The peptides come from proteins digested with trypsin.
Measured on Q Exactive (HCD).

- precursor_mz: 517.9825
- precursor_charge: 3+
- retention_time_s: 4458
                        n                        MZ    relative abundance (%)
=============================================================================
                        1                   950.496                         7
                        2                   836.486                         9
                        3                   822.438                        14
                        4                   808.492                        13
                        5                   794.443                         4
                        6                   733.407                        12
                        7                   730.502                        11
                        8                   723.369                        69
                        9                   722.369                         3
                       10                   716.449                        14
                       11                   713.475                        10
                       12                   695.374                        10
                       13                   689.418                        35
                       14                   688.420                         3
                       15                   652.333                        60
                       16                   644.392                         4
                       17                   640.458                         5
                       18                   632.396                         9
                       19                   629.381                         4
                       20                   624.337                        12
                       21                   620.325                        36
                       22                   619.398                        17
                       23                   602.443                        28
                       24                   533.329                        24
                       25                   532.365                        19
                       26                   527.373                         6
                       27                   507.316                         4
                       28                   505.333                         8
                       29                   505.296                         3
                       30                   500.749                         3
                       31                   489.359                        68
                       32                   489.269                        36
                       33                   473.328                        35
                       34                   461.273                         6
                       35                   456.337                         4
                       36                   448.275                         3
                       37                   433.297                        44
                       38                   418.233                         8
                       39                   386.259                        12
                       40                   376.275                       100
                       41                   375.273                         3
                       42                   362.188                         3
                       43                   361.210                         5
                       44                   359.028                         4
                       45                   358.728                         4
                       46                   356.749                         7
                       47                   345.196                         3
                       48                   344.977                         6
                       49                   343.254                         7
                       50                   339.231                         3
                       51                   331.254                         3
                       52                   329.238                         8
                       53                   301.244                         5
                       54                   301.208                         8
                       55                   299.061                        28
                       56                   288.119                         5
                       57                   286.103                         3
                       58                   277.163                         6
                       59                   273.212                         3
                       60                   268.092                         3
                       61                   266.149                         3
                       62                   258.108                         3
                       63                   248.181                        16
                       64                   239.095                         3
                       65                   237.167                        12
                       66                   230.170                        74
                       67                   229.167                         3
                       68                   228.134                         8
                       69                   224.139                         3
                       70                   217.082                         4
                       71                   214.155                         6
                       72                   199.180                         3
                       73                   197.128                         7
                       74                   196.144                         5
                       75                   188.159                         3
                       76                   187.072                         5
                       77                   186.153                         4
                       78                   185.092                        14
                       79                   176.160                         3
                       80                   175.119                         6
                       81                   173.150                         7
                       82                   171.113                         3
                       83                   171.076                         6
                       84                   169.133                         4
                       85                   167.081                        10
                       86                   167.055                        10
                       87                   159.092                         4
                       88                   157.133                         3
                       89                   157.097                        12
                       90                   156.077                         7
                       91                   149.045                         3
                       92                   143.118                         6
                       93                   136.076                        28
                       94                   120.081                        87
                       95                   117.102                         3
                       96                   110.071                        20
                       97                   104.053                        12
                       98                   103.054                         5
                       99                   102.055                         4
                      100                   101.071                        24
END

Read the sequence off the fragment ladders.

Precursor m/z 517.9825 at 3+ works out to 1550.926 Da neutral mass.

Reading the y ions from the C-terminus, with water plus a proton (19.018) as the start:
y1 376.275: +357.257 = K(+229.16)
y2 489.359: +113.084 = L/I
y3 602.443: +113.084 = L/I
y4 730.502: +128.059 = Q
What is left from the last y ion to MH+: 821.43 = a gap of unknown composition

b ions in order from the N-terminus, measured from a proton (1.007):
b1 361.210: +360.203 = M with the terminal +229.16
b2 418.233: +57.023 = G
b3 489.269: +71.036 = A
b4 652.333: +163.064 = Y
b5 723.369: +71.036 = A
b6 822.438: +99.069 = V
b7 950.496: +128.058 = Q
Final b -> MH+ less water: 583.43 = a gap of unknown composition

The matched sequence, [TMT6plex]-MGAYAVQLLK[TMT6plex], has a theoretical mass of 1550.926 Da. The masses do not tell L from I, so that choice is not read from the ladders.

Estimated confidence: confident
Peak annotations: 101.07 [Q immonium], 104.05 [M immonium], 136.08 [Y immonium], 230.17 [cleaved tag], 361.21 [b_1], 376.28 [y_1], 418.23 [b_2], 461.27 [a_3], 489.27 [b_3], 489.36 [y_2], 602.44 [y_3], 624.34 [a_4], 652.33 [b_4], 695.37 [a_5], 713.48 [y_4-NH3], 723.37 [b_5], 730.50 [y_4], 794.44 [a_6], 822.44 [b_6], 950.50 [b_7]